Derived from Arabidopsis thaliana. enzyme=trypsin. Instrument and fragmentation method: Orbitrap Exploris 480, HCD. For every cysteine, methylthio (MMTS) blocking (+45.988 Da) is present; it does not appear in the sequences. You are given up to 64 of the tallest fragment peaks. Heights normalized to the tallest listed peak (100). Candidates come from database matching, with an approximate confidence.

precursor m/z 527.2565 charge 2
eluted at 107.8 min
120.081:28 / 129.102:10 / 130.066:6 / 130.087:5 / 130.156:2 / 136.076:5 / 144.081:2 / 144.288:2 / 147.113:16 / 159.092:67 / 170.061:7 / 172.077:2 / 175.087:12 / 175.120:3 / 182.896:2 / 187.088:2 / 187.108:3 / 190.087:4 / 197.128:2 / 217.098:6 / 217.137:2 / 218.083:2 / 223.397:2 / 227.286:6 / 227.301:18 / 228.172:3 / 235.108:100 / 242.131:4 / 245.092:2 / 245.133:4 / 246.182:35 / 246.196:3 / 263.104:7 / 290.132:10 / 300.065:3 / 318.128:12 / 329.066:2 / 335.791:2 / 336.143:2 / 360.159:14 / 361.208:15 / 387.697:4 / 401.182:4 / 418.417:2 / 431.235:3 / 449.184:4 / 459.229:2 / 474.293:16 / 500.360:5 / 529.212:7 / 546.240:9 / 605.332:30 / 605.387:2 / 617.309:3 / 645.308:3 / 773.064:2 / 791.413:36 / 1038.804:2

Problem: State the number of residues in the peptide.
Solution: The peptide has 8 residues.

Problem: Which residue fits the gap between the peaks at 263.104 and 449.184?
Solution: Peak-to-peak difference 186.080; matches tryptophan (W), residue mass 186.079.

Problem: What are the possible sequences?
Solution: DFWMLDVK
Chance of being right: 0.99
Runners-up: n/a

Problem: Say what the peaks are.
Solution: 120.081 [imm. F] | 129.102 [y1-H2O+] | 130.087 [y1-NH3+] | 147.113 [y1+] | 159.092 [imm. W] | 217.137 [internal-ML-CO] | 228.172 [y2-H2O+] | 235.108 [a2+] | 245.092 [b2-H2O+] | 245.133 [internal-ML] | 246.182 [y2+] | 263.104 [b2+] | 290.132 [internal-WM-CO] | 318.128 [internal-WM] | 360.159 [internal-MLD] | 361.208 [y3+] | 387.697 [y6-NH3++] | 449.184 [b3+] | 459.229 [internal-MLDV] | 474.293 [y4+] | 546.240 [internal-WMLD] | 605.332 [y5+] | 791.413 [y6+]

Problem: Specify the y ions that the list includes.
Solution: y1, y2, y3, y4, y5 and y6.

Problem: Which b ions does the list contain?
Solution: b2 and b3.

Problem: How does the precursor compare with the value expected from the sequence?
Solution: Compared with the calculated m/z (527.2573), the error amounts to -1.6 ppm.